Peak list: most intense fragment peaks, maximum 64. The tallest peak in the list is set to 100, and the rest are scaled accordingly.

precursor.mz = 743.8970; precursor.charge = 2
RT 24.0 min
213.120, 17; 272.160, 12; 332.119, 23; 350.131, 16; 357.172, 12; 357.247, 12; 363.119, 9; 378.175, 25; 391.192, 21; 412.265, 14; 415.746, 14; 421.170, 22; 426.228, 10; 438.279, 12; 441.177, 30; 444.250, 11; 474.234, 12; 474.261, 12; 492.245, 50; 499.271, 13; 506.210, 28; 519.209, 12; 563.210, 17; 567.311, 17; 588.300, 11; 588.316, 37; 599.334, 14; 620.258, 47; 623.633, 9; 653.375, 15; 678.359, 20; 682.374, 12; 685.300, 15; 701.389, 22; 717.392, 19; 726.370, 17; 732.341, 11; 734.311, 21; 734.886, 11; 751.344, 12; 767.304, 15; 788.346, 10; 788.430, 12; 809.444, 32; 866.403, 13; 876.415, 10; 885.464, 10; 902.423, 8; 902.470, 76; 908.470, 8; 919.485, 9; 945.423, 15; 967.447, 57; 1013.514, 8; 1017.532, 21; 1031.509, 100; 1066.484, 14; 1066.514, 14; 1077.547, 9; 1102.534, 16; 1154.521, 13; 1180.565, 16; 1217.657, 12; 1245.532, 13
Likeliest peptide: LASLAENSLNAVER
Estimated confidence: very strong, 99%
Elemental formula: C62H107N19O23; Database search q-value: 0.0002
Annotated peaks:
272.160  b3
438.279  b5-H2O
474.261  y4
567.311  b6-H2O
588.316  y5
678.359  y13-H2O^2+
701.389  y6
734.886  precursor-H2O^2+
788.430  y7
902.470  y8
1013.514  b10
1031.509  y9
1102.534  y10
Another precursor seems to contribute: EGYAVTFVTDNDR, charge 2, m/z 743.84; its peaks: b3 350.131, b4 421.170, y5 620.258, y7 866.403, y8 967.447, y9 1066.514

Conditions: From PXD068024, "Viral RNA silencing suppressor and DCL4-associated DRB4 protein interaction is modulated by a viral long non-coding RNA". Sample species: Nicotiana benthamiana. Experimental condition: material: leaf; treatment: TurboID-EYFP-p14 (bait); extract: streptavidin enrichment of biotinylated proteins; dose: 200 µM biotin; time: 40 h post-infiltration plus 6 h biotin; method: timsTOF Pro 2, DDA. The enzyme used for digestion was trypsin.